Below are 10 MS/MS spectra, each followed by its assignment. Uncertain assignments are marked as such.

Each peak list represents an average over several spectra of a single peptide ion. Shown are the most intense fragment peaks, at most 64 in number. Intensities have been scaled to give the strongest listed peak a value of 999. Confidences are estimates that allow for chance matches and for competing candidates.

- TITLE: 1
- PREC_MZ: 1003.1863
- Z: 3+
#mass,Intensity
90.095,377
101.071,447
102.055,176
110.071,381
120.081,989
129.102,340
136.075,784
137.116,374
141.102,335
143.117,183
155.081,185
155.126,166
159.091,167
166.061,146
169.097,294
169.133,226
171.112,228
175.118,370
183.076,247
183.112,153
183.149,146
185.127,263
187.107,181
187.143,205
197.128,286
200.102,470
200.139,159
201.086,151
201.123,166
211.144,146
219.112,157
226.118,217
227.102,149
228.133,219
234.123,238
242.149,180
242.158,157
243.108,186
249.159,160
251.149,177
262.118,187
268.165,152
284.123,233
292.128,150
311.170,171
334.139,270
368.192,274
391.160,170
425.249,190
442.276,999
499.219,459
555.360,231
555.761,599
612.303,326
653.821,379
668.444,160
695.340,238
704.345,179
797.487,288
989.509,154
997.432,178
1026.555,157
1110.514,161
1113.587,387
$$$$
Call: AGNDANR(+42.01)QELLTTLQNLSNDELLPVAR [90%]
Identified fragments: 175.118 y1+; 442.276 y4+; 555.360 y5+; 668.444 y6+; 797.487 y7+; 1026.555 y9+; 1113.587 y10+; 243.108 b3+; 425.249 y4-NH3+; 101.071 a2+; 102.055 Imm-E

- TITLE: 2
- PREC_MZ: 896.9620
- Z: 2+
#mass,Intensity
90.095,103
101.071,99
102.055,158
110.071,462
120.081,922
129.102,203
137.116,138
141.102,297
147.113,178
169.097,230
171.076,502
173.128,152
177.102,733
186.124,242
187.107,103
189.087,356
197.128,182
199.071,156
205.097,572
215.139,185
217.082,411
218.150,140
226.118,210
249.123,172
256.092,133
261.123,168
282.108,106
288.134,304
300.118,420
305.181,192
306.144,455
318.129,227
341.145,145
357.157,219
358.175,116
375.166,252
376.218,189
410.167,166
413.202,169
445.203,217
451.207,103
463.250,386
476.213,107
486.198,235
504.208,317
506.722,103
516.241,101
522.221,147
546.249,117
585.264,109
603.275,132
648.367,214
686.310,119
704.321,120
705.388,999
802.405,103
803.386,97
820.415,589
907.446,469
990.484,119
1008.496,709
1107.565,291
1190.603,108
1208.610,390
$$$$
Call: GFTSEITVTSNGK(+8.01)SASAK [90%]
Identified fragments: 147.113 y1+; 218.150 y2+; 305.181 y3+; 376.218 y4+; 463.250 y5+; 205.097 b2+; 306.144 b3+; 522.221 b5+; 129.102 y1-H2O+; 288.134 b3-H2O+; 375.166 b4-H2O+; 504.208 b5-H2O+; 177.102 a2+; 300.118 int. TSE-H2O; 318.129 int. TSE; 102.055 Imm-E; 120.081 Imm-F

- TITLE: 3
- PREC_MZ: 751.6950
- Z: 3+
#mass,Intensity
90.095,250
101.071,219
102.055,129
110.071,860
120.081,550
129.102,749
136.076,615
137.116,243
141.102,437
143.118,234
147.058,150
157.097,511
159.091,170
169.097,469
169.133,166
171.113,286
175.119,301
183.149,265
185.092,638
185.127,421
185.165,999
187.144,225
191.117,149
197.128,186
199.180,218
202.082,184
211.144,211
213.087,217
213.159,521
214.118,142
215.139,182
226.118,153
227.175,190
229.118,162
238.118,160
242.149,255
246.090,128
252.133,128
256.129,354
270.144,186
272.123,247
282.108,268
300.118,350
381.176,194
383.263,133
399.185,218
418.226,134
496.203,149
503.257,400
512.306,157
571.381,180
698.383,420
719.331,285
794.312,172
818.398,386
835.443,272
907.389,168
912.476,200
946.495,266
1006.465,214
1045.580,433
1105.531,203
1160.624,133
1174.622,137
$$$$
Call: SPAFDSIM(+43.99)AETLKVTDEAQR [90%]
Identified fragments: 175.119 y1+; 503.257 y4+; 252.133 y4++; 719.331 y6+; 818.398 y7+; 946.495 y8+; 1160.624 y10+; 185.092 b2+; 256.129 b3+; 238.118 b3-H2O+; 157.097 a2+; 101.071 Imm-Q; 102.055 Imm-E; 120.081 Imm-F

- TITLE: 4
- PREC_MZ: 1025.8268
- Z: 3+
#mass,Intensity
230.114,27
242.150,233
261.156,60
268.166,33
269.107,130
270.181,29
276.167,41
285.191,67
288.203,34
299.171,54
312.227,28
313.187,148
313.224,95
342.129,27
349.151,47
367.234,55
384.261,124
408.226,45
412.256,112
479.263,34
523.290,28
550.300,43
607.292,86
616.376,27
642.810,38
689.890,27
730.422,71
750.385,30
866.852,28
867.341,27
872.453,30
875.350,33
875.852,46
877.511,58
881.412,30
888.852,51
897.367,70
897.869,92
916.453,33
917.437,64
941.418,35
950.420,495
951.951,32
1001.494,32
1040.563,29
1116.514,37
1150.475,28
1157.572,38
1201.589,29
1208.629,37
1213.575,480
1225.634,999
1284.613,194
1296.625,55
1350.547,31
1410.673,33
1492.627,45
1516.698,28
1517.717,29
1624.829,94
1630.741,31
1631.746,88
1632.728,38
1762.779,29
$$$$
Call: MTLC(+57.02)NMAIEMGAKAGLVAPDETTFNYVK [90%]
Identified fragments: 523.290 y4+; 872.453 y7+; 1001.494 y8+; 1116.514 y9+; 1213.575 y10+; 607.292 y10++; 1284.613 y11+; 642.810 y11++; 1624.829 y15+; 242.150 int. AGL; 268.166 int. VAP; 270.181 int. GLV; 342.129 int. PDE

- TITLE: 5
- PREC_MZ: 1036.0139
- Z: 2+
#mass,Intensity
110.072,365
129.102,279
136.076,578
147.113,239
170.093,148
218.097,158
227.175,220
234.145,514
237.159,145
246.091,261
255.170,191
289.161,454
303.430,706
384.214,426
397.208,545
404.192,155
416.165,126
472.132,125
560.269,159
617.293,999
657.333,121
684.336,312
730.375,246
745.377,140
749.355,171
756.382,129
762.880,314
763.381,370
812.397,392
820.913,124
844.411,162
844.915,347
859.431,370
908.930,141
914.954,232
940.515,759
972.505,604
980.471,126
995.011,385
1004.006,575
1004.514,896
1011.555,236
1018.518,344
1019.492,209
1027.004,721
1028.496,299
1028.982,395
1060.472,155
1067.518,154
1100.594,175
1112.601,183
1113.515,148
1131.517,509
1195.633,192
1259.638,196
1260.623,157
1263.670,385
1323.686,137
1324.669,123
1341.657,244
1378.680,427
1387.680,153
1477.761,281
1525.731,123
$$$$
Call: (+42.01)-LVEYHQM(+15.99)TAPLIGYYSK [99%]
Identified fragments: 147.113 y1+; 234.145 y2+; 397.208 y3+; 560.269 y4+; 617.293 y5+; 730.375 y6+; 940.515 y8+; 1011.555 y9+; 1112.601 y10+; 1259.638 y11+; 1387.680 y12+; 762.880 y13++; 844.411 y14++; 908.930 y15++; 255.170 b2+; 384.214 b3+; 684.336 b5+; 812.397 b6+; 1060.472 b8+; 1131.517 b9+; 1341.657 b11+; 756.382 b13++; 129.102 y1-H2O+; 1195.633 y11-CH4SO+; 1323.686 y12-CH4SO+; 237.159 b2-H2O+; 1067.518 b9-CH4SO+; 1113.515 b9-H2O+; 227.175 a2+; 1004.006 precursor-CH4SO++; 1027.004 precursor-H2O++; 110.072 Imm-H; 136.076 Imm-Y; 763.381 y13++ 13C; 1004.514 precursor-CH4SO++ 13C; 1260.623 y11+ 13C; 1324.669 y12-CH4SO+ 13C

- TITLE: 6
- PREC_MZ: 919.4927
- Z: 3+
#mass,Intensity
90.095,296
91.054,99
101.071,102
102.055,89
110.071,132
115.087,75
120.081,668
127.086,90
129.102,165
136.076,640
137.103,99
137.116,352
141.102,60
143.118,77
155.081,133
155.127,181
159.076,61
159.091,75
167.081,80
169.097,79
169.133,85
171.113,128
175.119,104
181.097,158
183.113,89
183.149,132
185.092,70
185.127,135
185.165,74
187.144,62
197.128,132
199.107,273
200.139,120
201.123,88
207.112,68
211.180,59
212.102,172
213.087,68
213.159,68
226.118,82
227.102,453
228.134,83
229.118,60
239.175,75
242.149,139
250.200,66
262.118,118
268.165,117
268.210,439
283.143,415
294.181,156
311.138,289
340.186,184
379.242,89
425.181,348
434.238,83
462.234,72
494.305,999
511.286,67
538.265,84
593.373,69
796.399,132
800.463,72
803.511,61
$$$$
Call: YFNLPTILTTSFETGPNGPLVPELK(+8.01) [90%]
Identified fragments: 155.127 y1+; 268.210 y2+; 494.305 y4+; 593.373 y5+; 803.511 y7+; 311.138 b2+; 425.181 b3+; 538.265 b4+; 137.116 y1-H2O+; 250.200 y2-H2O+; 379.242 y3-H2O+; 283.143 a2+; 127.086 int. GP-CO; 155.081 int. GP; 159.076 int. TG; 169.133 int. VP-CO; 171.113 int. PT-CO; 181.097 int. PT-H2O; 185.165 int. LV-CO; 197.128 int. VP; 199.107 int. PT; 200.139 int. NL-CO; 212.102 int. PN; 213.159 int. LV; 227.102 int. PE; 228.134 int. NL; 262.118 int. FN; 268.165 int. GPL; 340.186 int. PEL; 102.055 Imm-E; 120.081 Imm-F; 136.076 Imm-Y

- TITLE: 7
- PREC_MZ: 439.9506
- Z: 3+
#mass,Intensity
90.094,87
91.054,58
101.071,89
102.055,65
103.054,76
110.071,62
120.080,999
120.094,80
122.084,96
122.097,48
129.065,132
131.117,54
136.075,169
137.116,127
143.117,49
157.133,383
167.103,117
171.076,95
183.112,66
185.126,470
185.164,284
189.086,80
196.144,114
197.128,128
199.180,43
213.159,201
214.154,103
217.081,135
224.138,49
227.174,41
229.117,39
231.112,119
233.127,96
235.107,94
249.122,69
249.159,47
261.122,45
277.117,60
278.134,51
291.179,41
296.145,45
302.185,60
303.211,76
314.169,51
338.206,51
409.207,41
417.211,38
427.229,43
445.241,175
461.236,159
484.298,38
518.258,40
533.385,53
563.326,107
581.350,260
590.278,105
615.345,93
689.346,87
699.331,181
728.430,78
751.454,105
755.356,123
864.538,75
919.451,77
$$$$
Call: VLQLLGLPYR(+10.01)K(+8.01) [99%]
Identified fragments: 484.298 y3+; 581.350 y4+; 291.179 y4++; 751.454 y6+; 864.538 y7+; 213.159 b2+; 137.116 y1-H2O+; 185.164 a2+; 101.071 Imm-Q; 136.075 Imm-Y

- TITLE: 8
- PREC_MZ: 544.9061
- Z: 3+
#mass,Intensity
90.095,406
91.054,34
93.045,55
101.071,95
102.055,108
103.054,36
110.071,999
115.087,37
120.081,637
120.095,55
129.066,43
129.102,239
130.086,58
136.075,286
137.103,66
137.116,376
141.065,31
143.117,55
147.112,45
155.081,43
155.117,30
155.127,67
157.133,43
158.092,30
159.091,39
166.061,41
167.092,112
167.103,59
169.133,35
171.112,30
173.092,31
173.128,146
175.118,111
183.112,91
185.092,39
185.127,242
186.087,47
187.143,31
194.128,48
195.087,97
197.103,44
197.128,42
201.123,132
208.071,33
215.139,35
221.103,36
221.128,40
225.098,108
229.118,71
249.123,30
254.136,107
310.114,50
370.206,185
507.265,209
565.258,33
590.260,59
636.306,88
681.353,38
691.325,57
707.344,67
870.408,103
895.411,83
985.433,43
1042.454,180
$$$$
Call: LN(+0.98)FSHGDYAEHGQ(+0.98)R [45%]; LN(+0.98)FSHGDYAEHGQR(+0.98) [15%]; something unlisted [40%]
Positional isomers that this scan does not fully resolve.
Identified fragments, taking the likeliest candidate: 175.118 y1+; 229.118 b2+; 158.092 y1-NH3+; 201.123 a2+; 310.114 int. HGD; 102.055 Imm-E; 110.071 Imm-H; 120.081 Imm-F; 136.075 Imm-Y

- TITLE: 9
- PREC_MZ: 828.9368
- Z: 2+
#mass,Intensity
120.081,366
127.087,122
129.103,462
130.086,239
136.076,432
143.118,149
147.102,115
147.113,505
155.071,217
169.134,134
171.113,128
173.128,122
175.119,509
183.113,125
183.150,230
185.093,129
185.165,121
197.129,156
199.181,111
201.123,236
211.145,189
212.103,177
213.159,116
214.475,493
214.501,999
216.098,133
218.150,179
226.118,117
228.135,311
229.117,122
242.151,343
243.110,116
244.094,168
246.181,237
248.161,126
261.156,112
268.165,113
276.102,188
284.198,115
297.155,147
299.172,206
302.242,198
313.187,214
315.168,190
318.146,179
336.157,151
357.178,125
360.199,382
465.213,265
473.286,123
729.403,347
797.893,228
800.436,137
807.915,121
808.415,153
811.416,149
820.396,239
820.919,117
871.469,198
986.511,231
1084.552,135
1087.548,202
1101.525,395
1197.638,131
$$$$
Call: INSA(+42.05)KDDAAGQAIANR [99%]
Identified fragments: 175.119 y1+; 360.199 y3+; 473.286 y4+; 729.403 y7+; 800.436 y8+; 871.469 y9+; 986.511 y10+; 1101.525 y11+; 228.135 b2+; 315.168 b3+; 297.155 b3-H2O+; 299.172 int. IAN; 313.187 int. QAI

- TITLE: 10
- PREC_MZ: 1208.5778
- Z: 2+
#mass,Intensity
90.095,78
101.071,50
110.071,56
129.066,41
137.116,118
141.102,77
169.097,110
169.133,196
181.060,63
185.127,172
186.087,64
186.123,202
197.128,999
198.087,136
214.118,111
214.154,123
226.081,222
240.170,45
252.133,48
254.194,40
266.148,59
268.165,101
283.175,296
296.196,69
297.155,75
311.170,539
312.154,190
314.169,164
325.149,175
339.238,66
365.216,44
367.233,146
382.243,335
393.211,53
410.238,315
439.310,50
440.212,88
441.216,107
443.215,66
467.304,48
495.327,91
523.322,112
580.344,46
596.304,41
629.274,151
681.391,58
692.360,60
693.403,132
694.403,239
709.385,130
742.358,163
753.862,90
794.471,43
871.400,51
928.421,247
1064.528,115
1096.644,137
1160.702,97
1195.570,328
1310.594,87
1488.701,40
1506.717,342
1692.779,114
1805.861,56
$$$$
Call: not identified

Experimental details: The specimen is from Escherichia coli. The peptide ions were fragmented by HCD.